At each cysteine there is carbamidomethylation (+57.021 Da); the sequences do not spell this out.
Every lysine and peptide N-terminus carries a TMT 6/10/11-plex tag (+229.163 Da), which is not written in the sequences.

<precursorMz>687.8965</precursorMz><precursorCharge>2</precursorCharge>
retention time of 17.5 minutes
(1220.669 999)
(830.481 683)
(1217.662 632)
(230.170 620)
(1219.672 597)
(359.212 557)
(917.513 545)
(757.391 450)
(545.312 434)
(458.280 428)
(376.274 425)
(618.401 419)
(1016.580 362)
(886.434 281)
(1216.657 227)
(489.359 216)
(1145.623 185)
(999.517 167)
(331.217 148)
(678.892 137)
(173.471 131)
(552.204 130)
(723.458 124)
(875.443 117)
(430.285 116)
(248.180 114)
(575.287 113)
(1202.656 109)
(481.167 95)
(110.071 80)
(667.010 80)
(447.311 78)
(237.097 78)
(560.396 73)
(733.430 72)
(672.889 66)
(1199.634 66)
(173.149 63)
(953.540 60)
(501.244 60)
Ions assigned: whole tag (230.17); a1 (331.22); b1 (359.21); y1 (376.27); a2 (430.29); b2 (458.28); y2 (489.36); b3 (545.31); y3 (618.40); prec-H2O²⁺ (678.89); y4 (733.43); b5 (757.39); y5 (830.48); b6 (886.43); y6 (917.51); b7 (999.52); y7 (1016.58)
Leading candidate: EVSPDELK
Posterior probability: 0.99
Modifications: only the fixed ones
Monoisotopic mass: 1373.7808 Da
Error: -1.7 ppm
Bonds covered: 7 of 7
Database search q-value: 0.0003
Protein's organism: Chaetomium thermophilum

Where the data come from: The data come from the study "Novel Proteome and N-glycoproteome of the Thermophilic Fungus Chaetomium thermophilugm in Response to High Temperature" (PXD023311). The sample under study is from Thermochaetoides thermophila. Sample details: strain: CGMCC 3.17990; material: mycelium; medium: CCM medium; time: 3 days growth; temperature: 30, 50 and 55 °C mixed in one TMT set; fraction: 4. Digestion was done with trypsin. These are HCD spectra acquired on Q Exactive Plus.